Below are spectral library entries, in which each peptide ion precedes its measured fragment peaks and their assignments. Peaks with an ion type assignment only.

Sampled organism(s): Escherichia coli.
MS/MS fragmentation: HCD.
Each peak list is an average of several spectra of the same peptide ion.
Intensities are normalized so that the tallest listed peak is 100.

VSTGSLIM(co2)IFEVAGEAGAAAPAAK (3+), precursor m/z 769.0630
159.076 7 internal TG
159.113 15 a2
171.113 5 internal VA
173.092 14 internal EA-CO
187.072 20 internal GE
187.108 14 b2
199.181 11 internal LI-CO
200.139 5 y2-H2O
201.087 43 internal EA
201.123 6 y2-NH3
218.150 19 y2
227.175 6 internal LI
386.240 100 y4
457.279 30 y5
528.315 40 y6
599.353 22 y7
656.373 94 y8
727.411 48 y9
856.453 9 y10
913.475 35 y11
984.512 17 y12
1083.581 6 y13
1212.623 9 y14
1472.765 5 y16
Match confidence: very strong

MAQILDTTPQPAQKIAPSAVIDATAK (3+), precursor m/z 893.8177
185.092 4 internal PS
200.102 6 internal AQ
200.139 5 y2-H2O
201.123 5 y2-NH3
203.085 6 b2
242.149 5 internal QI
244.130 11 y5-H2O²⁺
313.187 5 internal AQI
319.197 4 y3
331.143 45 b3
355.197 7 internal PSAV
390.234 9 y4
394.209 5 internal PQPA
416.231 8 a4
444.228 21 b4
486.772 14 y10²⁺
505.261 10 y5
557.312 12 b5
583.307 5 internal PSAVID
618.348 10 y6
672.339 8 b6
717.411 7 y7
755.382 6 b7-H2O
773.385 8 b7
788.449 5 y8
856.421 12 b8-H2O
874.435 10 b8
875.480 12 y9
972.537 100 y10
1043.573 74 y11
1099.544 8 b10
1156.658 11 y12
Match confidence: very strong

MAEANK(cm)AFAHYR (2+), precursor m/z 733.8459
102.055 7 imm. E
104.053 19 imm. M
110.072 6 imm. H
175.090 42 a2
175.119 33 y1
203.085 55 b2
230.150 7 internal K(cm)A-CO
258.145 18 internal K(cm)A
272.125 9 internal AEA
332.127 43 b3
338.182 28 y2
403.164 11 b4
475.243 39 y3
546.279 42 y4
659.321 7 y11-H2O²⁺
693.346 68 y5
724.840 25 p-H2O²⁺
756.334 6 b7-H2O
764.383 100 y6
Match confidence: very strong